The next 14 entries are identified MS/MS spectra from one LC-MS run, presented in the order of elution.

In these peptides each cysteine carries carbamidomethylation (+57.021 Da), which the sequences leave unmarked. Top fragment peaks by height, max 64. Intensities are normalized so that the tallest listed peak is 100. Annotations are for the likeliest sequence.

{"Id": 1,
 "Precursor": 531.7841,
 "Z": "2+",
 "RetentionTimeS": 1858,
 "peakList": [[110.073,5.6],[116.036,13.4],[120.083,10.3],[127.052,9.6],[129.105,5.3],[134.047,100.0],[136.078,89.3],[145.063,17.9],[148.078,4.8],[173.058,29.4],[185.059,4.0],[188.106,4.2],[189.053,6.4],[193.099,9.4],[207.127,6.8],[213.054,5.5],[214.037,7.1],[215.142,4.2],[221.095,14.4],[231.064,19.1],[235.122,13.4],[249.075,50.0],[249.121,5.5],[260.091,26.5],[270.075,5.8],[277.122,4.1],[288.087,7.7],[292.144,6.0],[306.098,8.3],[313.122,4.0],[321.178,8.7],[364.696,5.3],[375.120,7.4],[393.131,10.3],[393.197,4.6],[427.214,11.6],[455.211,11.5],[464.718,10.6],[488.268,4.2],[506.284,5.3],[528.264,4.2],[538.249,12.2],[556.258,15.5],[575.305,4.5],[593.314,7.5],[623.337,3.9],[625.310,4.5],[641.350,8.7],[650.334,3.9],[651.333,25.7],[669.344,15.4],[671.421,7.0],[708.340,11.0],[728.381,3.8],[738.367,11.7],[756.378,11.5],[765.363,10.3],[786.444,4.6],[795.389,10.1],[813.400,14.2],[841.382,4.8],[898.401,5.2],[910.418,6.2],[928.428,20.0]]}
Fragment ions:
mz,ion
671.421,y6
786.444,y7 +D
277.122,b2 +FE
249.121,a2
120.083,immonium F
Proposed sequence: FEDPEIGKK
P(correct): 85%
Matched intensity: 4% | Cleavages seen: 2 of 8

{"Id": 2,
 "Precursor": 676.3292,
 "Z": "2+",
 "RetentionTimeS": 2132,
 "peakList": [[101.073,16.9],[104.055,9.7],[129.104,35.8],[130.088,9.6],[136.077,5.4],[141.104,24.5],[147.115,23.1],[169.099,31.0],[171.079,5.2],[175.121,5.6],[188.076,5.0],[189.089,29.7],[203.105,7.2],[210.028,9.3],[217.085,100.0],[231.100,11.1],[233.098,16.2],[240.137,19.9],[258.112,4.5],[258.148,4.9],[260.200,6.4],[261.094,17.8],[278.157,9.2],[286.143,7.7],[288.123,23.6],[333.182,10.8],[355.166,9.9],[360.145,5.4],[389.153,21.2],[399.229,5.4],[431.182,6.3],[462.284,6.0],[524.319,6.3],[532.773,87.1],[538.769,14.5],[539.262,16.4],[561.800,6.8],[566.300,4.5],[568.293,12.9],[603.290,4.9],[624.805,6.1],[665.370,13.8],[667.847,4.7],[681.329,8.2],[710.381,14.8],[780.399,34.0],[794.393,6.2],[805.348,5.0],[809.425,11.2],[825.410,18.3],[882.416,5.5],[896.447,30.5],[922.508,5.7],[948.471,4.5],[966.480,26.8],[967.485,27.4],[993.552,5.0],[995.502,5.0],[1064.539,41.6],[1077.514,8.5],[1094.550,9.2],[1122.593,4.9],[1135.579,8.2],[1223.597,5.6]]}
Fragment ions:
mz,ion
147.115,y1 +K
260.200,y2 +I
524.319,y4 +TY
710.381,y6 +GE
825.410,y7 +D
896.447,y8 +A
967.485,y9 +A
1064.539,y10 +P
532.773,y10^2+
1135.579,y11 +A
568.293,y11^2+
217.085,b2 +SE
288.123,b3 +A
129.104,y1-H2O
130.088,y1-NH3
189.089,a2
141.104,internal-AP-CO
169.099,internal-AP
240.137,internal-APA
258.112,internal-AAD
355.166,internal-PAAD
136.077,immonium Y
Proposed sequence: SEAPAADGETYIK
P(correct): 99%
Matched intensity: 59% | Cleavages seen: 9 of 12
Likely interfering peptide: TEEALKDVYER [z=2] - y1 175.121, b2 231.100, b3 360.145, b4 431.182, y4 566.300, y5 681.329, y6 809.425, y7 922.508, y8 993.552, y9 1122.593

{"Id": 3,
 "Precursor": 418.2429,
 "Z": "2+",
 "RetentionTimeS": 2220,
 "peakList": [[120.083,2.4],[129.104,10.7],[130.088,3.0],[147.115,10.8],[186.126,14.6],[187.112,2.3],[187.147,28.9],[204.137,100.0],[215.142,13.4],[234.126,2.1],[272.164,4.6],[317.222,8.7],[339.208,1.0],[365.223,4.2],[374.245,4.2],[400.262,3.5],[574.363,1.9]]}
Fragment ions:
mz,ion
147.115,y1 +K
574.363,y5
130.088,y1-NH3
234.126,a2
120.083,immonium F
Proposed sequence: NFIQVSK
P(correct): 90%
Matched intensity: 9% | Cleavages seen: 2 of 6

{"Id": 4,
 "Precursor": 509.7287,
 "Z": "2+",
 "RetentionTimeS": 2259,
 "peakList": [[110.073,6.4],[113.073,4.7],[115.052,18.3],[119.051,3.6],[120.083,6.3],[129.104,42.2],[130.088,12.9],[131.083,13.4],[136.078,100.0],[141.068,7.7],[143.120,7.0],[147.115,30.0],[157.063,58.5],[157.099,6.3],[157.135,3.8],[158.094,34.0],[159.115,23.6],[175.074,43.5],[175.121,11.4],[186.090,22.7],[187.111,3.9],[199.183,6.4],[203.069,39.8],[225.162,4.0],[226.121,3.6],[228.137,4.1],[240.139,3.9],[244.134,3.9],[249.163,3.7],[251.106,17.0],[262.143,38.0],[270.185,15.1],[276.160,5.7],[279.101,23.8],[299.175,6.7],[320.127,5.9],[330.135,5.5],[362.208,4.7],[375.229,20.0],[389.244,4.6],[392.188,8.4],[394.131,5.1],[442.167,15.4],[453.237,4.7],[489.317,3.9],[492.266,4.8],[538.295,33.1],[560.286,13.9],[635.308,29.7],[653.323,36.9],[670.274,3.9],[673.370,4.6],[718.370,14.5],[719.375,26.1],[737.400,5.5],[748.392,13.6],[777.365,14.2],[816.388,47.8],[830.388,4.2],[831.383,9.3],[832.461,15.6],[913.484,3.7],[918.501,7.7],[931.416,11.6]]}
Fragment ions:
mz,ion
147.115,y1 +K
262.143,y2 +D
375.229,y3 +L
538.295,y4 +Y
653.323,y5 +D
816.388,y6 +Y
931.416,y7 +D
203.069,b2 +SD
129.104,y1-H2O
130.088,y1-NH3
244.134,y2-H2O
635.308,y5-H2O
175.074,a2
251.106,internal-DY-CO
279.101,internal-DY
392.188,internal-DYL
394.131,internal-DYD
442.167,internal-YDY
136.078,immonium Y
Proposed sequence: SDYDYLDK
P(correct): 99%
Matched intensity: 55% | Cleavages seen: 7 of 7

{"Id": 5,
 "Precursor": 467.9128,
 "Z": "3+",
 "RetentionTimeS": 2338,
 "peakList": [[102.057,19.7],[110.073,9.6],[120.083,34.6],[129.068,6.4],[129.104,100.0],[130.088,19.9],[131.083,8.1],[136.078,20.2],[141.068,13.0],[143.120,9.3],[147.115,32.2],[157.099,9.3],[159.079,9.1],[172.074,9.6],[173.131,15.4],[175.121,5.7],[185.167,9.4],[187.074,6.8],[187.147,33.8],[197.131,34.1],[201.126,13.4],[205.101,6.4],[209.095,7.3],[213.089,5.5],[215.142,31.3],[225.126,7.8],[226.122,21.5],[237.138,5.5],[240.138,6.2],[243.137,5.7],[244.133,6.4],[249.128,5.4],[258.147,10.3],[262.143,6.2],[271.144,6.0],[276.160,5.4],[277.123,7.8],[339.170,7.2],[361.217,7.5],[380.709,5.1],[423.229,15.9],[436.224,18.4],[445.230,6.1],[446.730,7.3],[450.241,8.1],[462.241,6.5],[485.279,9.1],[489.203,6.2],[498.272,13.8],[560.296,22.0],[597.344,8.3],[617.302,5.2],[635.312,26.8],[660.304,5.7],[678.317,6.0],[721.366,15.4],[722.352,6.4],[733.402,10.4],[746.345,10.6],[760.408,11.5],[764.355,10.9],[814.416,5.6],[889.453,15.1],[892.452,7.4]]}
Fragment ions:
mz,ion
147.115,y1 +K
262.143,y2 +D
361.217,y3 +V
498.272,y4 +H
597.344,y5 +V
760.408,y6 +Y
380.709,y6^2+
889.453,y7 +E
445.230,y7^2+
243.137,b2 +EL
129.104,y1-H2O
130.088,y1-NH3
244.133,y2-H2O
436.224,y7-H2O^2+
225.126,b2-H2O
339.170,b3-H2O
102.057,a1
215.142,a2
462.241,precursor-NH3^3+
271.144,internal-NGV
110.073,immonium H
136.078,immonium Y
Proposed sequence: ELNGVEYVHVDK
P(correct): 99%
Matched intensity: 43% | Cleavages seen: 8 of 11 | Protein: Glycine--tRNA ligase beta subunit (glyS, A0AAW8RCC2)
Likely interfering peptide: ADKFESAGGIKEPDFEK [z=4] - b2 187.074, y2 276.160, y3 423.229, y5 635.312, b6 678.317, y6 764.355, y7 892.452

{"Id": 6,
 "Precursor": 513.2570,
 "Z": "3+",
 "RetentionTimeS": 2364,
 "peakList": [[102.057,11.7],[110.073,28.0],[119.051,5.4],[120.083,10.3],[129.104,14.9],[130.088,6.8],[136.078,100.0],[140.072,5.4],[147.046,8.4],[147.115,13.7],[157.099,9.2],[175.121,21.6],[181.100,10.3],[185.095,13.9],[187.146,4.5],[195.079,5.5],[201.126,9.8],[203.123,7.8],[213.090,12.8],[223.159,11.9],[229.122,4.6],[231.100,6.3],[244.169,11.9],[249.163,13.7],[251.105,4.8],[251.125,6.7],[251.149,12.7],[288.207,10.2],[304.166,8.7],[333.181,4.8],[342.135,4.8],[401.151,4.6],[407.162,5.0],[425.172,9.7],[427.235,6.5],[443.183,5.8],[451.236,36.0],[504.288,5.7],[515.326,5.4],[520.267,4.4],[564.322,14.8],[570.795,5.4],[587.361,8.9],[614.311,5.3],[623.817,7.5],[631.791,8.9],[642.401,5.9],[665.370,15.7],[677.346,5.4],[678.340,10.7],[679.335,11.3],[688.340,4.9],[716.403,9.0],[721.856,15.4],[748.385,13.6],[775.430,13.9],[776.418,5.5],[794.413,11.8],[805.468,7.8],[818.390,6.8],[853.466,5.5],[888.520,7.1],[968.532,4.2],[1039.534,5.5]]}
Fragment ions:
mz,ion
147.115,y1 +K
244.169,y2 +P
642.401,y5 +IRE
805.468,y6 +Y
968.532,y7 +Y
623.817,y9^2+ +DY
407.162,b3 +YQD
129.104,y1-H2O
130.088,y1-NH3
679.335,y10-NH3^2+
102.057,immonium E
136.078,immonium Y
Proposed sequence: YQDYYYIREPK
P(correct): 99%
Matched intensity: 29% | Cleavages seen: 7 of 10 | Protein: Alpha,alpha-phosphotrehalase (treC, A0A7Z8D0K5)
Likely interfering peptide: ETETIFER [z=2] - y1 175.121, b2 231.100, y2 304.166, y3 451.236, y4 564.322, y5 665.370, y6 794.413

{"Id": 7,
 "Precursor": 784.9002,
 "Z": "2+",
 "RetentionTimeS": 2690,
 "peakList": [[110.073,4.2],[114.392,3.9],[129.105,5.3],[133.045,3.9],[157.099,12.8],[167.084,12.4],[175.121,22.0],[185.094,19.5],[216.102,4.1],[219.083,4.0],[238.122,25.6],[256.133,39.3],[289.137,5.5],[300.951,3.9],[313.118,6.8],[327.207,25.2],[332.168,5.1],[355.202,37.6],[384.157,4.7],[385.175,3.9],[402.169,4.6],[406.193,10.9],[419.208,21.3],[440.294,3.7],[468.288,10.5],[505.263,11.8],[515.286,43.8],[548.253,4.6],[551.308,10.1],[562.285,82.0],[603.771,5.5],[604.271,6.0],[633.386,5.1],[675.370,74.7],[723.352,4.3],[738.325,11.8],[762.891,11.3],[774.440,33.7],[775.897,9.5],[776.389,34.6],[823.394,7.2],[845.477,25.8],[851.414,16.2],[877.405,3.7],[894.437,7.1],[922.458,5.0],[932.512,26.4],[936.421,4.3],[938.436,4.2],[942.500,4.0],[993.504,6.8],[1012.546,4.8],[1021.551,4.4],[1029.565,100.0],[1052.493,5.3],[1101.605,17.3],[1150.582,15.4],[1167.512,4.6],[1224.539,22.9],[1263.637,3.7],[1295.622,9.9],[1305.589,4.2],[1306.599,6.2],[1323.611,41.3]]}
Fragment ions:
mz,ion
175.121,y1 +R
633.386,y5
1021.551,y9
1150.582,y10 +E
419.208,b3 +RFD
548.253,b4 +E
936.421,b8
1263.637,b11 +TIL
289.137,y2-NH3
775.897,precursor-H2O^2+
776.389,precursor-NH3^2+
Proposed sequence: RFDETTGETILMR
P(correct): 90%
Matched intensity: 13% | Cleavages seen: 5 of 12 | Protein: Aspartyl/glutamyl-tRNA(Asn/Gln) amidotransferase subunit B (gatB, A0A2R7ZYQ8)
Likely interfering peptide: GGTDAGAAHISNNGVPSAVIGVCAR [z=3] - b3 216.102, b5 402.169, y3 406.193, y4 505.263, y5 562.285, y6 675.370, b9 738.325, y7 774.440, y8 845.477, b10 851.414, y9 932.512, y10 1029.565, b12 1052.493

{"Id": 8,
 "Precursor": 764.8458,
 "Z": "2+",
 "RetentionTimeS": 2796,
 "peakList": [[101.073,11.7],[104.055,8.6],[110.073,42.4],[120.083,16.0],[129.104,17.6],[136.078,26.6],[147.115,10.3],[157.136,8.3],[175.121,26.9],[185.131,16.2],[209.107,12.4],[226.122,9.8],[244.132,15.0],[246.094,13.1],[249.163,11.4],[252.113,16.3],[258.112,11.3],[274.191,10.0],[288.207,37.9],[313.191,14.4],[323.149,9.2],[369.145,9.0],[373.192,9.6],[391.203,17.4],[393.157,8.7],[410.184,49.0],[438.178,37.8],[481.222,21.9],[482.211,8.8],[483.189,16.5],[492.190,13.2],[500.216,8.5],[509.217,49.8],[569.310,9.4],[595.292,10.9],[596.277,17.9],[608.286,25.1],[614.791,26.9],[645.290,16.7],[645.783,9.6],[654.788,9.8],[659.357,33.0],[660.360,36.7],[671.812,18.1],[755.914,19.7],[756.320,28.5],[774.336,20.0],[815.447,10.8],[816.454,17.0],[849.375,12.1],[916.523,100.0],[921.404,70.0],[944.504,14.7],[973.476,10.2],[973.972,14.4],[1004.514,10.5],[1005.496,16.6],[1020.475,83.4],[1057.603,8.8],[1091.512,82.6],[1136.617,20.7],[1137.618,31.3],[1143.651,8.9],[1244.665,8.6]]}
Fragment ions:
mz,ion
175.121,y1 +R
645.290,y4 +CYF
774.336,y5 +E
921.404,y6 +F
1020.475,y7 +V
1091.512,y8 +A
614.791,y9^2+ +H
671.812,y10^2+ +N
438.178,b4
509.217,b5 +A
608.286,b6 +V
492.190,b5-NH3
410.184,a4
481.222,a5
209.107,internal-HA
252.113,internal-NH
323.149,internal-NHA
110.073,immonium H
120.083,immonium F
136.078,immonium Y
Proposed sequence: ADNHAVFECYFR
P(correct): 99%
Matched intensity: 48% | Cleavages seen: 8 of 11

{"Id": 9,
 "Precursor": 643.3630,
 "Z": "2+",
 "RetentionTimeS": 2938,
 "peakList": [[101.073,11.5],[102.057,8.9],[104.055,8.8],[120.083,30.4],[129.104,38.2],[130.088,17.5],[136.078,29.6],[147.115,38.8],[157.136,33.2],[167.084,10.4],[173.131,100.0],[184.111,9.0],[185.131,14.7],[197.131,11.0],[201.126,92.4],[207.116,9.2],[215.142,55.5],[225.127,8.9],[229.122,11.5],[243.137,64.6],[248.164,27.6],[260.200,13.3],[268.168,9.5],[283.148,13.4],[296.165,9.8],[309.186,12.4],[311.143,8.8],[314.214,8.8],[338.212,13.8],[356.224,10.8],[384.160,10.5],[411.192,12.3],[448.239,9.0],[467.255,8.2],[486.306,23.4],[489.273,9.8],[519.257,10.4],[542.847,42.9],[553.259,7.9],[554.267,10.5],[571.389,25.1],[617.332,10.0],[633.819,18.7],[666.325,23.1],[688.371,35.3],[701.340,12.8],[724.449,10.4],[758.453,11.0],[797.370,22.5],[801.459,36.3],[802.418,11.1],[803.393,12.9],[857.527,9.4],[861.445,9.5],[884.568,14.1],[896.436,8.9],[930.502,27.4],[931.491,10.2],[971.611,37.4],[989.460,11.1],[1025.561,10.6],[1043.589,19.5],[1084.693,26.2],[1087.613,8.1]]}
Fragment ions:
mz,ion
147.115,y1 +K
489.273,y4 +NVE
617.332,y5 +Q
688.371,y6 +A
801.459,y7 +L
930.502,y8 +E
1043.589,y9 +L
243.137,b2 +EL
356.224,b3 +L
129.104,y1-H2O
130.088,y1-NH3
225.127,b2-H2O
338.212,b3-H2O
467.255,b4-H2O
102.057,a1
215.142,a2
101.073,immonium Q
Proposed sequence: ELLELAQNVEK
P(correct): 99%
Matched intensity: 32% | Cleavages seen: 7 of 10 | Protein: Cellobiose phosphorylase (MX635_02795, A0AAW8R793)

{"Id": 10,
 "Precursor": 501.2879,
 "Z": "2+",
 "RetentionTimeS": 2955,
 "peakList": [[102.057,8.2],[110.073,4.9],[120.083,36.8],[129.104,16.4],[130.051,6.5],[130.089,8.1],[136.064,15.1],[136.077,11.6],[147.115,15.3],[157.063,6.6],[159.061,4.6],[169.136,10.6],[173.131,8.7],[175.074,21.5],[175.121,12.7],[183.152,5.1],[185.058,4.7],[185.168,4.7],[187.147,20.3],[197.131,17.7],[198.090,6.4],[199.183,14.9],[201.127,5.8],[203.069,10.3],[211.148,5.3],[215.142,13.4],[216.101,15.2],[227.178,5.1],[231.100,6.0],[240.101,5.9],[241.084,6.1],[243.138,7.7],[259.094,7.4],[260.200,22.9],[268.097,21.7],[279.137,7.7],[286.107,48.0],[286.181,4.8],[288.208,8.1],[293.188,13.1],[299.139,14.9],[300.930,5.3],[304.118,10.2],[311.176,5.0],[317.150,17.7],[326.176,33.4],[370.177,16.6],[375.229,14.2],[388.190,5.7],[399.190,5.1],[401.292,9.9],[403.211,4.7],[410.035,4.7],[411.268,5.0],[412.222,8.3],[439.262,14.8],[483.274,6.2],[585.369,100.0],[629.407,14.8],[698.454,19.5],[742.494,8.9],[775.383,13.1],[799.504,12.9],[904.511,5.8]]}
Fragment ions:
mz,ion
147.115,y1 +K
260.200,y2 +L
375.229,y3 +D
585.369,y5 +PI
293.188,y5^2+
698.454,y6 +L
799.504,y7 +T
203.069,b2 +DS
304.118,b3 +T
129.104,y1-H2O
130.089,y1-NH3
185.058,b2-H2O
286.107,b3-H2O
399.190,b4-H2O
175.074,a2
326.176,internal-PID
439.262,internal-LPID
Proposed sequence: DSTLPIDLK
P(correct): 99%
Matched intensity: 44% | Cleavages seen: 6 of 8

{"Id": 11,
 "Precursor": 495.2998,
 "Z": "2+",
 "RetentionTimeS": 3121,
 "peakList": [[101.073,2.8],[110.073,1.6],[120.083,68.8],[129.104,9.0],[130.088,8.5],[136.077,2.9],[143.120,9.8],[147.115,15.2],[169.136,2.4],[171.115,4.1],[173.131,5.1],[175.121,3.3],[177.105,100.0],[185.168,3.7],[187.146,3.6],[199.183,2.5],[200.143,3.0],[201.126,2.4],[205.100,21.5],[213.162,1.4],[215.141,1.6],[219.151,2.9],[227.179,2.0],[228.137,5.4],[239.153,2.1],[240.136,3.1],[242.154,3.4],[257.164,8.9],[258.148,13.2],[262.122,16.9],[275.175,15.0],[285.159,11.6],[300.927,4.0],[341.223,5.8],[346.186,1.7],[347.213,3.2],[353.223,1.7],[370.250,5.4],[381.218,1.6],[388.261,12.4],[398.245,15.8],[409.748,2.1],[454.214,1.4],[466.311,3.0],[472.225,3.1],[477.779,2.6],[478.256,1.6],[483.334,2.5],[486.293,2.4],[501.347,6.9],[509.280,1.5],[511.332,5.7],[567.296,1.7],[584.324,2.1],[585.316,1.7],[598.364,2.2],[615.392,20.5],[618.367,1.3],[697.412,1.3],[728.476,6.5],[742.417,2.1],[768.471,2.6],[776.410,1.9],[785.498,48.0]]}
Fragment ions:
mz,ion
147.115,y1 +K
275.175,y2 +Q
388.261,y3 +I
501.347,y4 +L
615.392,y5 +N
728.476,y6 +L
785.498,y7 +G
205.100,b2 +GF
262.122,b3 +G
129.104,y1-H2O
130.088,y1-NH3
257.164,y2-H2O
258.148,y2-NH3
370.250,y3-H2O
483.334,y4-H2O
598.364,y5-NH3
768.471,y7-NH3
472.225,b5-NH3
584.324,b6-H2O
585.316,b6-NH3
697.412,b7-H2O
177.105,a2
486.293,precursor-H2O^2+
143.120,internal-GL-CO
171.115,internal-GL
199.183,internal-LI-CO
200.143,internal-LN-CO
227.179,internal-LI
228.137,internal-LN
242.154,internal-IQ
285.159,internal-GLN
341.223,internal-LNL
398.245,internal-GLNL
101.073,immonium Q
120.083,immonium F
Proposed sequence: GFGLNLIQK
P(correct): 99%
Matched intensity: 86% | Cleavages seen: 7 of 8

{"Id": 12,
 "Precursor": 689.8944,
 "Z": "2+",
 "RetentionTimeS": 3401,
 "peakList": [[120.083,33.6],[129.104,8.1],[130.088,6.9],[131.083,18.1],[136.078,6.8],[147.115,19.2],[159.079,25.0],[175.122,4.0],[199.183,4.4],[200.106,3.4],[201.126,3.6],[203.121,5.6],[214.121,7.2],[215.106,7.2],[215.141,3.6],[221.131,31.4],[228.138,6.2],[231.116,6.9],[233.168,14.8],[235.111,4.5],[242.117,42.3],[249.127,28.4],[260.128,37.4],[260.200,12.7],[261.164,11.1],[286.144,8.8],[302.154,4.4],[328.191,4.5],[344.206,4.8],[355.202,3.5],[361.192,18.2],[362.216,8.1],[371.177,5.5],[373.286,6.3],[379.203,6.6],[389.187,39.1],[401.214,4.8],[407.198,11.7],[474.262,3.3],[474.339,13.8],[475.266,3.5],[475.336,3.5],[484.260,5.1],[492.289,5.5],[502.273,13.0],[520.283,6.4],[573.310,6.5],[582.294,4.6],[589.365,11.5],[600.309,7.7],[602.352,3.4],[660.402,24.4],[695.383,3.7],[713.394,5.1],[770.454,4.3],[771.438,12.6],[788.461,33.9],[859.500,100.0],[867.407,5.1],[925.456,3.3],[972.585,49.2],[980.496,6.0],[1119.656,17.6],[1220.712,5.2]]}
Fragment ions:
mz,ion
147.115,y1 +K
260.200,y2 +L
373.286,y3 +L
474.339,y4 +T
589.365,y5 +D
660.402,y6 +A
788.461,y7 +Q
859.500,y8 +A
972.585,y9 +L
1119.656,y10 +F
1220.712,y11 +T
159.079,b2 +SA
260.128,b3 +T
407.198,b4 +F
520.283,b5 +L
129.104,y1-H2O
130.088,y1-NH3
770.454,y7-H2O
771.438,y7-NH3
242.117,b3-H2O
389.187,b4-H2O
502.273,b5-H2O
573.310,b6-H2O
131.083,a2
379.203,a4
492.289,a5
200.106,internal-AQ
215.141,internal-TL
221.131,internal-TF-CO
231.116,internal-TF-H2O
233.168,internal-FL-CO
249.127,internal-TF
261.164,internal-FL
120.083,immonium F
Proposed sequence: SATFLAQADTLLK
P(correct): 99%
Matched intensity: 80% | Cleavages seen: 11 of 12 | Protein: Gamma-glutamyl phosphate reductase (proA, A0A7Z8D065)

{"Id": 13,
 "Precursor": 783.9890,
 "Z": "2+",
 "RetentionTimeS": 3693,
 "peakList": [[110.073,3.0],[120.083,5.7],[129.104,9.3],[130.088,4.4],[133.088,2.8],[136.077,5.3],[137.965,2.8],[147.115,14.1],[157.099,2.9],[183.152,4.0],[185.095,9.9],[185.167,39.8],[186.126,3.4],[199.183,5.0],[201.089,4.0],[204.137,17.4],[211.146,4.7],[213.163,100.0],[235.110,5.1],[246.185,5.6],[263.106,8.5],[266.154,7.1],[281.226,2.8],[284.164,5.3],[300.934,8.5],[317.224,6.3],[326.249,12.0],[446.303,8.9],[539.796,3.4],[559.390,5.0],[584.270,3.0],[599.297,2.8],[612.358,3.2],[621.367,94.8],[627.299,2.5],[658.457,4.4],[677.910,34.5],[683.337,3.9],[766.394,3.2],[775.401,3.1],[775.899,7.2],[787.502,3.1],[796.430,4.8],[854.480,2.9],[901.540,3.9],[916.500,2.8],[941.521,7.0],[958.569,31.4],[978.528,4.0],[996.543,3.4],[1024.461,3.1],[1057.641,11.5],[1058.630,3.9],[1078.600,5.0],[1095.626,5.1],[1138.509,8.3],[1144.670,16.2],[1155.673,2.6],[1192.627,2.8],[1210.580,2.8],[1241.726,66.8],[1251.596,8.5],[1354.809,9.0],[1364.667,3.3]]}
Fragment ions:
mz,ion
147.115,y1 +K
246.185,y2 +V
446.303,y4 +SL
559.390,y5 +I
658.457,y6 +V
787.502,y7 +E
901.540,y8 +N
958.569,y9 +G
1057.641,y10 +V
1144.670,y11 +S
1241.726,y12 +P
621.367,y12^2+
1354.809,y13 +L
677.910,y13^2+
213.163,b2 +IV
326.249,b3 +L
129.104,y1-H2O
130.088,y1-NH3
612.358,y12-H2O^2+
185.167,a2
157.099,internal-VG
183.152,internal-LP-CO
185.095,internal-PS
211.146,internal-LP
266.154,internal-PSV-H2O
284.164,internal-PSV
Proposed sequence: IVLPSVGNEVISLVK
P(correct): 99%
Matched intensity: 74% | Cleavages seen: 12 of 14 | Protein: Amino acid ABC transporter permease (CKN69_11555, A0A7Z8CY21)

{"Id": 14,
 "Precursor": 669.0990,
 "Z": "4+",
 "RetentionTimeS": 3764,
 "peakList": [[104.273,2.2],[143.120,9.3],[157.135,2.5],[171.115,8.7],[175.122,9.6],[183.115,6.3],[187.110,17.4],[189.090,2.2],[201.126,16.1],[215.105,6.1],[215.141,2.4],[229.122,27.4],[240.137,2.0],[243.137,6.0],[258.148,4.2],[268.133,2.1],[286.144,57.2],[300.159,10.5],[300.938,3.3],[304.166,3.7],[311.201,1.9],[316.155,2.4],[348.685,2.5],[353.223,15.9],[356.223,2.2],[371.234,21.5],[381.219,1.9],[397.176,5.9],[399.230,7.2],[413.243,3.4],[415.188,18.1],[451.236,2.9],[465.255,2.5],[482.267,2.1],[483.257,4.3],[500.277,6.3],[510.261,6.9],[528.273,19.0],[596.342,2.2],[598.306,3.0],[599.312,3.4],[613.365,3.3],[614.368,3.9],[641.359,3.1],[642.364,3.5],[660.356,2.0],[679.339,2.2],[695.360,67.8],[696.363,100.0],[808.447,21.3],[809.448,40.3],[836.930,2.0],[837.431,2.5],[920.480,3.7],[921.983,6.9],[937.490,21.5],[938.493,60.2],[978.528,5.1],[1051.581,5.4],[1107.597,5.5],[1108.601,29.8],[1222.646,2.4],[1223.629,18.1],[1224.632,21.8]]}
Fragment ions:
mz,ion
175.122,y1 +R
836.930,y14^2+
921.983,y16^2+ +GI
978.528,y17^2+ +L
215.105,b2 +DV
316.155,b3 +T
187.110,a2
837.431,y14^2+ isotope
Proposed sequence: DVTSSDILGIFDHLSQDETSLKPR
P(correct): 90%
Matched intensity: 7% | Cleavages seen: 6 of 23 | Protein: Pyruvate:ferredoxin (Flavodoxin) oxidoreductase (nifJ, A0AAW8R9F2)
Likely interfering peptide: IDGLELPFFER [z=2] - b2 229.122, b3 286.144, y2 304.166, b4 399.230, y3 451.236, b5 528.273, y4 598.306, b6 641.359, y5 695.360, y6 808.447, y7 937.490, y9 1107.597

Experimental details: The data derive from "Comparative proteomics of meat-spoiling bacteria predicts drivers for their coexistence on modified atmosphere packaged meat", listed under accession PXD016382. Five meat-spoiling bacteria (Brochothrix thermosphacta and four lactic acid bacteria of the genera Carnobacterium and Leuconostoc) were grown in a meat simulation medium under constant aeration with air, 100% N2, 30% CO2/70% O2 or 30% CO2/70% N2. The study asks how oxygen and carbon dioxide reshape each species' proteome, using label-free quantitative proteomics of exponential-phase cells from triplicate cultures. The proteins underwent trypsin digestion. The spectra come from Q Exactive HF-X, and fragmentation was by HCD.